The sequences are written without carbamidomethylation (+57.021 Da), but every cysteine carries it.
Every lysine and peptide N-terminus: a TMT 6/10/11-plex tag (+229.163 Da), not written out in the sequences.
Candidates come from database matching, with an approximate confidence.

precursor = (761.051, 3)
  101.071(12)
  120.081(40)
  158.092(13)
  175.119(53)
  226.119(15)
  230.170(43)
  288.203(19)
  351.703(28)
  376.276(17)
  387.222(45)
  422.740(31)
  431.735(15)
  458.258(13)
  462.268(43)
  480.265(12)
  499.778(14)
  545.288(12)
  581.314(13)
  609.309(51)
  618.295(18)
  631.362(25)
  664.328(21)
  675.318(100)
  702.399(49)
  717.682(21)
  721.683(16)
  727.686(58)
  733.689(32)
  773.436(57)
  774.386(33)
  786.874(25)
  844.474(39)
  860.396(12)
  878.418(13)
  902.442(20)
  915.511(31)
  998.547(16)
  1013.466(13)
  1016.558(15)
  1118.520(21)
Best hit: QTTAAAAATFSEQVGGGSGGAGR - 99%
Modifications: only the fixed ones
Intensity explained: 52%
Bond coverage: 12 of 22
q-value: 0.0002
Taxon: Rattus norvegicus
Residues the ladder does not order: Q1-A4, S11-E12, G16-G22
Peak assignments:
175.12 y1
618.30 y8
675.32 y9
774.39 y10
902.44 y11
1118.52 y13
631.36 b4
702.40 b5
773.44 b6
844.47 b7
915.51 b8
1016.56 b9
158.09 y1-NH3
998.55 b9-H2O
101.07 immonium Q
120.08 immonium F
230.17 tag ion

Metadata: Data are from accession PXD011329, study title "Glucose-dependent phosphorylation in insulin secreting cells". Organism: Rattus norvegicus. Sample conditions: strain: INS-1E; material: cell lysate; medium: Krebs-Ringer bicarbonate HEPES buffer; extract: TiO2 phosphopeptide-enriched; multiplexed conditions: high glucose 16.7 mM and low glucose 2.5 mM at 5, 30 and 60 min. The proteins were cleaved with trypsin. Acquisition was done on LTQ Orbitrap Elite.